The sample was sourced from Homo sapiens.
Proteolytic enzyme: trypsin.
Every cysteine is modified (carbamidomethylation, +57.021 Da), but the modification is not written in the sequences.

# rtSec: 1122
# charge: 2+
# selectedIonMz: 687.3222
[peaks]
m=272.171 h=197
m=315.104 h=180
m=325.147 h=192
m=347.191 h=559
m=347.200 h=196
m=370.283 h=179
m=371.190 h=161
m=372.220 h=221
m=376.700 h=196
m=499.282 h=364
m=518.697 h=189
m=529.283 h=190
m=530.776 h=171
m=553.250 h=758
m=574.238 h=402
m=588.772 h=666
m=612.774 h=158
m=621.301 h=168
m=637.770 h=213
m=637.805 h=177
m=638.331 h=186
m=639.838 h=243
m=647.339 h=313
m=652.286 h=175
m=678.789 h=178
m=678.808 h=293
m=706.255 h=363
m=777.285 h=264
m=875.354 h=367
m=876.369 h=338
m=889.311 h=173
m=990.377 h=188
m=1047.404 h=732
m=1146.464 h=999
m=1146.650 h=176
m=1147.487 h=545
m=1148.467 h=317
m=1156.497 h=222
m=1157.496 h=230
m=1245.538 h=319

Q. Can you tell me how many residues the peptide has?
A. Residue count: 12.

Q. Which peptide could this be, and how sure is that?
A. KVVGDVAY[Phospho]DEAK - confident

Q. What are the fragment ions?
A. y3 (347.191), int. VVGD (371.190), b5 (499.282), precursor-98^2+ (638.331), precursor-17^2+ (678.808), y7 (875.354), y8 (990.377), y9 (1047.404), y10 (1146.464), b10 (1156.497), b10 isotope (1157.496), y11 (1245.538)

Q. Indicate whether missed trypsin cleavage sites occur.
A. 1 in total, after K1.

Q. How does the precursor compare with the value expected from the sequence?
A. A theoretical m/z of 687.3211 puts the error at +1.7 ppm.

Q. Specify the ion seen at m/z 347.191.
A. It is y3 at m/z 347.191: the last 3 residues (EAK), charge 1+.